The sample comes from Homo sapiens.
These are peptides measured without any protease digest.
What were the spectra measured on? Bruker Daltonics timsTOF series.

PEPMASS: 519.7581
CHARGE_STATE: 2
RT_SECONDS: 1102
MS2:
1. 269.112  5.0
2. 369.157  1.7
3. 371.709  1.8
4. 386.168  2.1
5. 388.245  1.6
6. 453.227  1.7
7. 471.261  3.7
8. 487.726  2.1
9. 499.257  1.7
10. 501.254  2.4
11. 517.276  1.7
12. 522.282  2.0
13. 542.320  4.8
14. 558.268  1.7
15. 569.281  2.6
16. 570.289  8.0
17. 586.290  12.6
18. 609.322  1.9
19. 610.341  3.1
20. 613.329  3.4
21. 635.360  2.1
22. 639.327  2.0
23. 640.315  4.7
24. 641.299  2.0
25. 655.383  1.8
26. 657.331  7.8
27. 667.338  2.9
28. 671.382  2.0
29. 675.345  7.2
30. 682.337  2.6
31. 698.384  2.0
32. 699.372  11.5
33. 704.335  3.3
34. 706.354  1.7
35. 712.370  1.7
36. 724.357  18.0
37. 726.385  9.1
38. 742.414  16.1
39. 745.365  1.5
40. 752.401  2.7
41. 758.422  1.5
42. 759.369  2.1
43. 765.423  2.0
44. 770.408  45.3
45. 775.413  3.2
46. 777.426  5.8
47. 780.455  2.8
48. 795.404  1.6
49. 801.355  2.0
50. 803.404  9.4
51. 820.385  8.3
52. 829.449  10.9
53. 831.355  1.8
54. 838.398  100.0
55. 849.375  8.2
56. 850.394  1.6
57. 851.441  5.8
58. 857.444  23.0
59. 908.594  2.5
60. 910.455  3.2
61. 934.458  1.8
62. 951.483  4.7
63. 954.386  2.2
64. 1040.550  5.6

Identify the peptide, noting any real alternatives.
SLNDRLASY
How sure: 99%
Also possible: n/a

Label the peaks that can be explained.
269.112 y2
453.227 y4
724.357 y6
838.398 y7
951.483 y8
586.290 b5
699.372 b6
770.408 b7
857.444 b8
820.385 y7-H2O
934.458 y8-NH3
752.401 b7-H2O
671.382 a6
742.414 a7
829.449 a8
499.257 internal LNDR

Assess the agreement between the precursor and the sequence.
-12.0 ppm, based on a calculated m/z of 519.7644.

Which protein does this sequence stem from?
Keratin, type I cytoskeletal 18 (KRT18, P05783), residues 86 to 94.

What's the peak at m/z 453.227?
m/z 453.227 is labelled y4, which refers to the last 4 residues (LASY), charge 1+.